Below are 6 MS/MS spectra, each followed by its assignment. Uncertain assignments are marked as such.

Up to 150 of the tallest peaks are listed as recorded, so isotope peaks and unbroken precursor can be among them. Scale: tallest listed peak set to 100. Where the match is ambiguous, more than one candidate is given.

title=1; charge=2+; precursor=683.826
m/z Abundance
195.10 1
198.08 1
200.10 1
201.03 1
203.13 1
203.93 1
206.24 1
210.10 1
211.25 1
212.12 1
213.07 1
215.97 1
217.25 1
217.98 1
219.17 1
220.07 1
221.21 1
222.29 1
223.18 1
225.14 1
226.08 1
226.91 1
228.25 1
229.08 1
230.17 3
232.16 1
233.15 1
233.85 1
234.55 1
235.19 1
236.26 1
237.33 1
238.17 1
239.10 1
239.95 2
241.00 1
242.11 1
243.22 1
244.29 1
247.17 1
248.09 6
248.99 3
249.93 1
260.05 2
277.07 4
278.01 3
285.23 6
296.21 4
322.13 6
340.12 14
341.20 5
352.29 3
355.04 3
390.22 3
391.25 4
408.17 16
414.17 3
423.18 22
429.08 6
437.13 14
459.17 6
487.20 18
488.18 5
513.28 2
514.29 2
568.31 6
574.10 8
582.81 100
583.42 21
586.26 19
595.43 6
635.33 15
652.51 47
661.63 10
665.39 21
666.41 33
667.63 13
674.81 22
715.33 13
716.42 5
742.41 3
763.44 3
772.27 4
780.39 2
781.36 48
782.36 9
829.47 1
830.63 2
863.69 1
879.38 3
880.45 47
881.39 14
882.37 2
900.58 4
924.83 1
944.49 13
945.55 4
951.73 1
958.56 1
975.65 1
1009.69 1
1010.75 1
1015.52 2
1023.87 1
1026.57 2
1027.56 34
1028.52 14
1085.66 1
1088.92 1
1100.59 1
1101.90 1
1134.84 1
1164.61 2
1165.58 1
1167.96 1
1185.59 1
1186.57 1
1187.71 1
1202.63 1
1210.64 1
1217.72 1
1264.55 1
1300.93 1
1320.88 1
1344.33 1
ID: TTHFVEGGDAGNR[Label:13C(6)] [almost certain]
Calculated mass: 1365.6369 Da | Matched intensity: 68% | Cleavages seen: 8 of 12 | Protein: Large ribosomal subunit protein uL30 (RPL7, P18124) | Position in protein: 224-236 | Observed mass: 1365.637 Da
Fragment annotation:
277.07	y2-H2O+
322.13	b3-H2O+
340.12	b3+
352.29	y3+
391.25	y8++
423.18	y4+
459.17	a4+
487.20	b4+
488.18	b4+ isotope
568.31	b5-H2O+
582.81	y11++
586.26	b5+
595.43	y6+
635.33	y7-NH3+
652.51	y7+
674.81	p-H2O++
715.33	b6+
716.42	b6+ isotope
763.44	y8-H2O+
772.27	b7+
781.36	y8+
782.36	y8+ isotope
880.45	y9+
881.39	y9+ isotope
944.49	b9+
945.55	b9+ isotope
1015.52	b10+
1027.56	y10+
1028.52	y10+ isotope
1164.61	y11+
1165.58	y11+ isotope

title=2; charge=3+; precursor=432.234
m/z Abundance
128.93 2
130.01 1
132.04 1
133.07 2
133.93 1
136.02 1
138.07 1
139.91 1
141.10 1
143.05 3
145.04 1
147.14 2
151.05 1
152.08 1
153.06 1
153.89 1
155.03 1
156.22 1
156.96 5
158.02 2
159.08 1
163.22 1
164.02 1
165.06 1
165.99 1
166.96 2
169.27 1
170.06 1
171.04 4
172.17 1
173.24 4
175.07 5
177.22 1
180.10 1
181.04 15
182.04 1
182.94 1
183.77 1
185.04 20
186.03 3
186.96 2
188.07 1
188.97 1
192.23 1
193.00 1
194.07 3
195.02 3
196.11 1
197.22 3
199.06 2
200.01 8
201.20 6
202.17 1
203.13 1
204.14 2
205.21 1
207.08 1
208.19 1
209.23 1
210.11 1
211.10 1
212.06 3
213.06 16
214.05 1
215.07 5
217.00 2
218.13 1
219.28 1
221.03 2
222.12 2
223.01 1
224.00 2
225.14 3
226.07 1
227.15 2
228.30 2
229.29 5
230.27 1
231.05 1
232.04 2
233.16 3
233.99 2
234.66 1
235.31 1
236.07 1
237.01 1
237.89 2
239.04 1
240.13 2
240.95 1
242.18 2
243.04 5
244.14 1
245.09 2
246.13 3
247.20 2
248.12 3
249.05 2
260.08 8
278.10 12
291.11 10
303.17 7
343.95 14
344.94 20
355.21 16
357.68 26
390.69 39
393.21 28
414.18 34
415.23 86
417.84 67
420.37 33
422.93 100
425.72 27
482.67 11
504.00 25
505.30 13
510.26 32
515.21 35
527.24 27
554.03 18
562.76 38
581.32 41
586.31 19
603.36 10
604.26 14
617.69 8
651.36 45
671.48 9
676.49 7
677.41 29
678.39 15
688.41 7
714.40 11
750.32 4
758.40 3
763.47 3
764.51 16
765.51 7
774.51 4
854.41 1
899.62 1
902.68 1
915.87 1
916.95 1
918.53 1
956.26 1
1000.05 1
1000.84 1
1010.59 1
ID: GLC[Carbamidomethyl]AIAQAESLR[Label:13C(6)] [almost certain]
Calculated mass: 1293.6806 Da | Matched intensity: 28% | Cleavages seen: 7 of 11 | Protein: Small ribosomal subunit protein uS3 (RPS3, P23396) | Position in protein: 95-106 | Observed mass: 1293.680 Da
Fragment annotation:
143.05	a2+
171.04	b2+
181.04	y1+
291.11	y5++
303.17	a3+
355.21	y6++
357.68	b7++
390.69	y7++
393.21	b8++
482.67	y9++
510.26	y4+
515.21	b5+
562.76	y10++
581.32	y5+
586.31	b6+
714.40	b7+

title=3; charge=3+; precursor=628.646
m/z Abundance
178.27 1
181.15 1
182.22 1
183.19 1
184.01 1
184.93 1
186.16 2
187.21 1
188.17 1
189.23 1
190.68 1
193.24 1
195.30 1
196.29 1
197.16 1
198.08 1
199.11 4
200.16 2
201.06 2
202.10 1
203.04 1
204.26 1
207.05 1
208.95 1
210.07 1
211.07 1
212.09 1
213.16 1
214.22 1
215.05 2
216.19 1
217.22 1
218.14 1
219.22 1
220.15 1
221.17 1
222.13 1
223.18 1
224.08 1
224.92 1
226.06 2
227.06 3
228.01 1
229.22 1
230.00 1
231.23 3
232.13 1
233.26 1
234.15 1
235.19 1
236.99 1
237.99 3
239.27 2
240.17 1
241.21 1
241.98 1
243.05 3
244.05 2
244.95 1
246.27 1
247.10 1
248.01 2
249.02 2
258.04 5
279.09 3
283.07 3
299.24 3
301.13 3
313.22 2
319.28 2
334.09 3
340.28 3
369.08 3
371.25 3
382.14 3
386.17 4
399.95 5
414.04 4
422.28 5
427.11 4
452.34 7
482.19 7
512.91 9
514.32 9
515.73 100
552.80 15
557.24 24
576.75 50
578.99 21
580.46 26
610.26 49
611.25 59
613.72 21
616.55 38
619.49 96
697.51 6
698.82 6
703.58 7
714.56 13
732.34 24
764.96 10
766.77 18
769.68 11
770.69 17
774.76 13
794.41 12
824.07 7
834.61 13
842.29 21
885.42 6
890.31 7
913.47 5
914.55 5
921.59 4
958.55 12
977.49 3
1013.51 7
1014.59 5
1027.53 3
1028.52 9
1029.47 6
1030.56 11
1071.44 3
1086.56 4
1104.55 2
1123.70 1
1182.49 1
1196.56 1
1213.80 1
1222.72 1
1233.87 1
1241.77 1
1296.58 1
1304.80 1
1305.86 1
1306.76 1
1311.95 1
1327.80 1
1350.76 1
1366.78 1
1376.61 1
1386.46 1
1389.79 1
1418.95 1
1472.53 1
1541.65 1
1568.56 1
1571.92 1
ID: LSPPYSSPQEFAQDVGR[Label:13C(6)] [less likely]
Observed mass: 1882.916 Da
Fragment annotation:
201.06	b2+
237.99	y2+
319.28	y3-H2O+
399.95	y7++
452.34	y4+
576.75	y10++
580.46	y5+
611.25	y11-H2O++
732.34	b7+
774.76	b14++
824.07	b15++
842.29	y15++
1086.56	b10+

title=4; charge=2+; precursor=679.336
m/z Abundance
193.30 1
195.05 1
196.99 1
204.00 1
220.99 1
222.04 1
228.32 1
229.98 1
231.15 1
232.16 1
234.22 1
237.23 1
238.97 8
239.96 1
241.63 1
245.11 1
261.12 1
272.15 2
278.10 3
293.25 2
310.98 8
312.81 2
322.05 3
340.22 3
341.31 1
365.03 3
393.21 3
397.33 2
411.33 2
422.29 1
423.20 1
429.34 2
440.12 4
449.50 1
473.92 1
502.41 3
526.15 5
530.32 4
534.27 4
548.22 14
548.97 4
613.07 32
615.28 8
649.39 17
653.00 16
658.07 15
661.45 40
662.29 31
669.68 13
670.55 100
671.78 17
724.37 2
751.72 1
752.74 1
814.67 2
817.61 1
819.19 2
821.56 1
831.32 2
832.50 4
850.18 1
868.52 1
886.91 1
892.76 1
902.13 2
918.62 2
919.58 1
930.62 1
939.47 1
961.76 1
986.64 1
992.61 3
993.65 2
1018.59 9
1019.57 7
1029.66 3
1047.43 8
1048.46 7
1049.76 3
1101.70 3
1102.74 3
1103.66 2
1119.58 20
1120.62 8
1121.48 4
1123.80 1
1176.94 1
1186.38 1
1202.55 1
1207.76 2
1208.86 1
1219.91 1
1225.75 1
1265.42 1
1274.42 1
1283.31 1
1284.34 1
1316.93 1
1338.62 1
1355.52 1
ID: THTGEK[Label:2H(4)]PYEC[Carbamidomethyl]K[Label:2H(4)] [almost certain]
Calculated mass: 1356.6584 Da | Matched intensity: 42% | Cleavages seen: 7 of 10 | Observed mass: 1356.657 Da
Fragment annotation:
238.97	b2+
310.98	y2+
322.05	b3-H2O+
340.22	b3+
397.33	b4+
440.12	y3+
526.15	b5+
658.07	b6+
670.55	p-H2O++
832.50	y6+
1018.59	y8+
1019.57	y8+ isotope
1047.43	b9+
1048.46	b9+ isotope
1119.58	y9+
1120.62	y9+ isotope

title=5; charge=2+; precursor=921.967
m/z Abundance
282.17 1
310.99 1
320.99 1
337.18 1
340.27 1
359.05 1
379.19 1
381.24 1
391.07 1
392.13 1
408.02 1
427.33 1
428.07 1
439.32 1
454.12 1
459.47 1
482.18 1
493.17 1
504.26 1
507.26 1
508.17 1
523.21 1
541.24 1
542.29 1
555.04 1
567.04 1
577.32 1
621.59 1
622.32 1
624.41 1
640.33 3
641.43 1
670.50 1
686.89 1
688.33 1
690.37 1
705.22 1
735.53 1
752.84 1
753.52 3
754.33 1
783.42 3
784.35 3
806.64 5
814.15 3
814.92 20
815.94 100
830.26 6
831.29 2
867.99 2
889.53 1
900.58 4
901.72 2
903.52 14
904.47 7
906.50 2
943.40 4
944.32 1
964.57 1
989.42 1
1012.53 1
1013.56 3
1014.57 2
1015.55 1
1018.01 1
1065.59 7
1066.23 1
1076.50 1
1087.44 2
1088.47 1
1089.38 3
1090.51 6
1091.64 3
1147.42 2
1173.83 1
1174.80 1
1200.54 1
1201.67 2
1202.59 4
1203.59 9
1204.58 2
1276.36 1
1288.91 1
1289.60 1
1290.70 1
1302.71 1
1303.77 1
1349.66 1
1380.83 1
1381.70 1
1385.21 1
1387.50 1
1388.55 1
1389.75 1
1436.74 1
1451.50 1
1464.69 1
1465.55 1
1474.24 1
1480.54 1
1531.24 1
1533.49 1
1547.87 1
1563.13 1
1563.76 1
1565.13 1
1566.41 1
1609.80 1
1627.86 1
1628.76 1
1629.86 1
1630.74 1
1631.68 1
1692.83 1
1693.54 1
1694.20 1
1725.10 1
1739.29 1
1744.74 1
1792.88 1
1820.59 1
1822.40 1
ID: VLPGSSVLFLC[Carbamidomethyl]DM[Oxidation]QEK[Label:2H(4)] [highly likely]
Calculated mass: 1841.9205 Da | Matched intensity: 54% | Cleavages seen: 5 of 15 | Protein: Isochorismatase domain-containing protein 2 (ISOC2, Q96AB3) | Position in protein: 11-26 | Observed mass: 1841.919 Da
Fragment annotation:
640.33	b7+
641.43	b7+ isotope
753.52	b8+
754.33	b8+ isotope
815.94	y14++
830.26	y6+
831.29	y6+ isotope
900.58	b9+
901.72	b9+ isotope
943.40	y7+
944.32	y7+ isotope
1013.56	b10+
1014.57	b10+ isotope
1090.51	y8+
1091.64	y8+ isotope
1203.59	y9+
1204.58	y9+ isotope

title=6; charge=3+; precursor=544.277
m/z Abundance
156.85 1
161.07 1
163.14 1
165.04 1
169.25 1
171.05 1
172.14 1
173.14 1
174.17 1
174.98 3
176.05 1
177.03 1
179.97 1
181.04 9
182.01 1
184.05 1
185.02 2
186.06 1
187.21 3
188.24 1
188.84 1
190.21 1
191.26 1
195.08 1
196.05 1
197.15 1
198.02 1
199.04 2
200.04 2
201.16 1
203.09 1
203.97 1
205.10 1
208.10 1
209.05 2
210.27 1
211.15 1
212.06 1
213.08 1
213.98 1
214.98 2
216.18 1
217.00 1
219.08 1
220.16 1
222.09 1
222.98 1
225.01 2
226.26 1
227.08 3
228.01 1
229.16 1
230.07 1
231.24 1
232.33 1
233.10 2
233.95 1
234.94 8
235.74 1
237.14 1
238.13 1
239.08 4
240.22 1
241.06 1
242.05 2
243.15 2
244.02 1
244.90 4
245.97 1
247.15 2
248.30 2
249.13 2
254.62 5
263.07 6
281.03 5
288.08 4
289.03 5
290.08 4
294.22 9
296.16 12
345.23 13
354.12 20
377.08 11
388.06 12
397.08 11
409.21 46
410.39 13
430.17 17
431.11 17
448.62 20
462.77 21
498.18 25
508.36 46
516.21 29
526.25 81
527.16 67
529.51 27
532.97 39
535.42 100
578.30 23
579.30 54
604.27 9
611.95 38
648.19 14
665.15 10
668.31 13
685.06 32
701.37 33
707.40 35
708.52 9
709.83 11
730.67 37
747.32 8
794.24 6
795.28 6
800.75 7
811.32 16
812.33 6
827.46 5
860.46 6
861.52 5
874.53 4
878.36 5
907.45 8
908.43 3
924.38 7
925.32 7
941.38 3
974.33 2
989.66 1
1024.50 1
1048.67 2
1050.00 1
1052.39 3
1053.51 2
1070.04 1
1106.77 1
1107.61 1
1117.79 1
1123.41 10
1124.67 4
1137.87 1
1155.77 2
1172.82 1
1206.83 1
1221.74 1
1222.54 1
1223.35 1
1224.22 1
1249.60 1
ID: DFNVGDYIQAVLDR[Label:13C(6)] [almost certain]
Calculated mass: 1629.8094 Da | Matched intensity: 41% | Cleavages seen: 11 of 13 | Protein: Glycogen phosphorylase, liver form (PYGL, P06737) | Position in protein: 257-270 | Observed mass: 1629.809 Da
Fragment annotation:
181.04	y1+
254.62	y4++
263.07	b2+
296.16	y2+
354.12	y6++
377.08	b3+
397.08	b7-H2O++
409.21	y3+
410.39	y3+ isotope
462.77	b8++
508.36	y4+
516.21	b5-NH3+
578.30	y10++
579.30	y5+
611.95	b11++
648.19	b6+
668.31	b12++
685.06	y12++
707.40	y6+
708.52	y6+ isotope
794.24	b7-NH3+
811.32	b7+
812.33	b7+ isotope
924.38	b8+
1052.39	b9+
1053.51	b9+ isotope
1123.41	b10+

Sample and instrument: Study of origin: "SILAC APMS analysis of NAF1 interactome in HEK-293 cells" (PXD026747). The sample originates from Homo sapiens. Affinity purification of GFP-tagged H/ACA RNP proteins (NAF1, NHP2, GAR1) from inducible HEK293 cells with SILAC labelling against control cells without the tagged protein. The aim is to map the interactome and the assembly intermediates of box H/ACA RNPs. Digestion of the proteins employed trypsin. Analysis was carried out on LTQ Orbitrap Elite. The fragment scans are low resolution (about ±0.5 m/z).